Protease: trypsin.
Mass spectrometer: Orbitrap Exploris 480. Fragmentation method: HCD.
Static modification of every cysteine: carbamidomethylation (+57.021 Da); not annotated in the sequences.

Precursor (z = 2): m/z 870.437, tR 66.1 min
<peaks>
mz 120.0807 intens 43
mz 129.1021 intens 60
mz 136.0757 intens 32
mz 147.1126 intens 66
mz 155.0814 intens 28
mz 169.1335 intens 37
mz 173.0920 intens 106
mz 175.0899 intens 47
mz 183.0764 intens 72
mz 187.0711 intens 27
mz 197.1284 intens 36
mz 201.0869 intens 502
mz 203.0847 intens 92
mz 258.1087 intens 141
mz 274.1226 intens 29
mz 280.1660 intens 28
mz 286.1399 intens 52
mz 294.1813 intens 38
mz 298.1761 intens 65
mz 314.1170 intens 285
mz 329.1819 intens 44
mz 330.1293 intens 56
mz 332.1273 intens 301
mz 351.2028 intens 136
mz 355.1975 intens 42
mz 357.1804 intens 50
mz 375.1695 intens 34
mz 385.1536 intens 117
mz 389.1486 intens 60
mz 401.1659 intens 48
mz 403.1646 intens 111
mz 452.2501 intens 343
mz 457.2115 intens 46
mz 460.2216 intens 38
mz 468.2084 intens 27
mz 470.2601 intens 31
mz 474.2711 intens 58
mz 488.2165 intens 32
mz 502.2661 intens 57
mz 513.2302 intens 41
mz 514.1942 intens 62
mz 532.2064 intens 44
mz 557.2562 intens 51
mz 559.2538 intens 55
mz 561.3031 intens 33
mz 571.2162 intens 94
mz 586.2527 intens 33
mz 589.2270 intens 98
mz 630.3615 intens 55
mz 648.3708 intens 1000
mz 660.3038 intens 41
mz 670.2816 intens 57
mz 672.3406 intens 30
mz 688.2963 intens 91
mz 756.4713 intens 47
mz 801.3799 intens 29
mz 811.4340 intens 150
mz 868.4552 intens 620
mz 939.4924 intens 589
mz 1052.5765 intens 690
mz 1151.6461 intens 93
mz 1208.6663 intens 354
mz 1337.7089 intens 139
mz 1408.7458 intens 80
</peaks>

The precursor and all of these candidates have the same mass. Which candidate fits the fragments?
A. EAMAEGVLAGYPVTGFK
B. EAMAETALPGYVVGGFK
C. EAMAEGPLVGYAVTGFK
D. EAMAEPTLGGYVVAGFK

Select A (EAMAEGVLAGYPVTGFK).

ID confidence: 99%
Identified fragments: {"120.0807": "imm F", "129.1021": "y1-H2O+", "136.0757": "imm Y", "147.1126": "y1+", "169.1335": "int PV-CO", "173.0920": "a2+", "175.0899": "int AM-CO", "183.0764": "b2-H2O+", "187.0711": "int EG", "197.1284": "int PV", "201.0869": "b2+", "203.0847": "int AM", "258.1087": "int AEG", "274.1226": "int AMA", "280.1660": "int PVT-H2O", "286.1399": "int EGV", "294.1813": "y2+", "298.1761": "int PVT", "314.1170": "b3-H2O+", "332.1273": "b3+", "351.2028": "y3+", "355.1975": "int PVTG", "375.1695": "a4+", "385.1536": "b4-H2O+", "389.1486": "int MAEG", "403.1646": "b4+", "452.2501": "y4+", "502.2661": "int PVTGF", "514.1942": "b5-H2O+", "532.2064": "b5+", "571.2162": "b6-H2O+", "589.2270": "b6+", "630.3615": "y6-H2O+", "648.3708": "y6+", "660.3038": "a7+", "670.2816": "b7-H2O+", "688.2963": "b7+", "801.3799": "b8+", "811.4340": "y7+", "868.4552": "y8+", "939.4924": "y9+", "1052.5765": "y10+", "1151.6461": "y11+", "1208.6663": "y12+", "1337.7089": "y13+", "1408.7458": "y14+"}